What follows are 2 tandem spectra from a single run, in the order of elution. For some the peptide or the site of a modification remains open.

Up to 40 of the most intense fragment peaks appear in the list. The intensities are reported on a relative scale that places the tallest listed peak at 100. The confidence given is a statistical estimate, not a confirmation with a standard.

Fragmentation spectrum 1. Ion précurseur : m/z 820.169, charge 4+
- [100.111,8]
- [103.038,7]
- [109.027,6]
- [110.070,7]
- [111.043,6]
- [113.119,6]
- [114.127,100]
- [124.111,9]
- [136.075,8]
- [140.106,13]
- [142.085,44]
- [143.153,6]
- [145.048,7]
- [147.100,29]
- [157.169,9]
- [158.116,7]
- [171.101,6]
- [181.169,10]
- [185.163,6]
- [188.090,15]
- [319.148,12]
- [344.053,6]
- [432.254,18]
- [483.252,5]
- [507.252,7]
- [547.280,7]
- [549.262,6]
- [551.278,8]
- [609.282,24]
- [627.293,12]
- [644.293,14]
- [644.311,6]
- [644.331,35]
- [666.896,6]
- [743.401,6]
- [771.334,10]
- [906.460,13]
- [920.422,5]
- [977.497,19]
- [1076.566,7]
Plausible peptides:
1) (tmtpro)-K(tmtpro)THIQDNHDGTY(ph)TVAYVPDVTGR with an M+2 precursor (confidence 0.70)
2) (tmtpro)-K(tmtpro)THIQDNHDGTYT(ph)VAYVPDVTGR with an M+2 precursor (confidence 0.10)
3) (tmtpro)-K(tmtpro)T(ph)HIQDNHDGTYTVAYVPDVTGR with an M+2 precursor (confidence 0.05)
4) (tmtpro)-K(tmtpro)THIQDNHDGT(ph)YTVAYVPDVTGR with an M+2 precursor (confidence 0.05)
Source protein: Filamin-A (FLNA, P21333)
Organism: Homo sapiens
Peak identities (first sequence): y(4) at 432.254; y(5) +D at 547.280; y(6) +P at 644.331; y(7) +V at 743.401; y(8) +Y at 906.460; y(9) +A at 977.497; y(10) +V at 1076.566; Imm-H at 110.070; Imm-Y at 136.075

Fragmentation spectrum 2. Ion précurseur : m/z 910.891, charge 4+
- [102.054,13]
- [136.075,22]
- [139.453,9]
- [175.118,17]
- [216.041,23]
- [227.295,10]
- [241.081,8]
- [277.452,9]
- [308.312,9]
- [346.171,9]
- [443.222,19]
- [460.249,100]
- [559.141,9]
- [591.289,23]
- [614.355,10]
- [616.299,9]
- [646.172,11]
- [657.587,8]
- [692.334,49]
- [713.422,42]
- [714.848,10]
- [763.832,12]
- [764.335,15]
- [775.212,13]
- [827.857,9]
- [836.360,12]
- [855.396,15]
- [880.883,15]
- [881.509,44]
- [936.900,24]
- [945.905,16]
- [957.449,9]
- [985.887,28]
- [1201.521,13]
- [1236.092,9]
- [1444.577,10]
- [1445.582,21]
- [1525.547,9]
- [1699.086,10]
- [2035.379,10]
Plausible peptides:
1) (tmtpro)-THAVSVSET(ph)DDY(ph)AEIIDEEDTYTMPSTR with an M+1 precursor (confidence 0.35)
2) (tmtpro)-THAVSVS(ph)ETDDY(ph)AEIIDEEDTYTMPSTR with an M+1 precursor (confidence 0.25)
3) (tmtpro)-THAVS(ph)VSETDDY(ph)AEIIDEEDTYTMPSTR with an M+1 precursor (confidence 0.25)
4) something else (confidence 0.15)
Source protein: Focal adhesion kinase 1 (PTK2, Q05397)
Organism: Homo sapiens
Peak identities (first sequence): y(1) +R at 175.118; y(4) +PST at 460.249; y(5) +M at 591.289; y(6) +T at 692.334; y(7) +Y at 855.396; y(12) at 1444.577; b(3) +(tmtpro)-THA at 614.355; b(4) +V at 713.422; b(11)^2 at 763.832; y(3)-17 at 346.171; y(4)-17 at 443.222; b(6)-18 at 881.509; b(11)-98^2 at 714.848; b(12)-98^2 at 836.360; internal DY(ph)AE at 559.141; Imm-E at 102.054; Imm-Y at 136.075; Imm-Y(ph) at 216.041; b(11)^2+i at 764.335; y(12)+i at 1445.582

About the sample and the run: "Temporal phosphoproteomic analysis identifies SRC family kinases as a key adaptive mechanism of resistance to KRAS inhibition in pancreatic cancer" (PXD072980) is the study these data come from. Source organism: Homo sapiens. Experimental condition: strain: SW1990; material: pancreatic cancer cells. Digest: trypsin. Fragmentation was carried out by HCD, with Orbitrap Exploris 480 as the instrument.